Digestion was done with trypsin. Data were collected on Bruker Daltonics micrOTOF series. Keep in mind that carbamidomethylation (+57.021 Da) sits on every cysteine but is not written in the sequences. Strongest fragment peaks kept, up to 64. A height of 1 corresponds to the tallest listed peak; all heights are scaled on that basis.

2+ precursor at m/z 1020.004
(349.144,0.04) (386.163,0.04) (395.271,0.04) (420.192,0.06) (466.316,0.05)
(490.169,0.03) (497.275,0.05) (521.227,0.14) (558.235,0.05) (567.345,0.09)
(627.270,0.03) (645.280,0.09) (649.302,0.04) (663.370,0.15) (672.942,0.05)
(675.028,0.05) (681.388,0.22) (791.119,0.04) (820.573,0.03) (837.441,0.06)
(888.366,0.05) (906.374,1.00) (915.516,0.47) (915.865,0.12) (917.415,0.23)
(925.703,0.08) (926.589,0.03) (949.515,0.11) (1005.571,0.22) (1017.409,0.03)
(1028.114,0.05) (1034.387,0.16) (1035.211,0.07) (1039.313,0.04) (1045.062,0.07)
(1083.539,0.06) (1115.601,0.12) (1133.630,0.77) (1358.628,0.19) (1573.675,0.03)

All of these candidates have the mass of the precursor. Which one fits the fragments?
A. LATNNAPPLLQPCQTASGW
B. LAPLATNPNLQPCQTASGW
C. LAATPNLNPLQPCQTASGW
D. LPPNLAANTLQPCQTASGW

B, peptide LAPLATNPNLQPCQTASGW.

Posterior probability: 99%
Peaks accounted for: 349.144 -> y3, 420.192 -> y4, 521.227 -> y5, 649.302 -> y6, 906.374 -> y8, 1358.628 -> y12, 1573.675 -> y14, 395.271 -> b4, 567.345 -> b6, 681.388 -> b7, 1005.571 -> b10, 1133.630 -> b11, 888.366 -> y8-H2O, 1017.409 -> y9-NH3, 663.370 -> b7-H2O, 1115.601 -> b11-H2O, 558.235 -> int(PCQTA)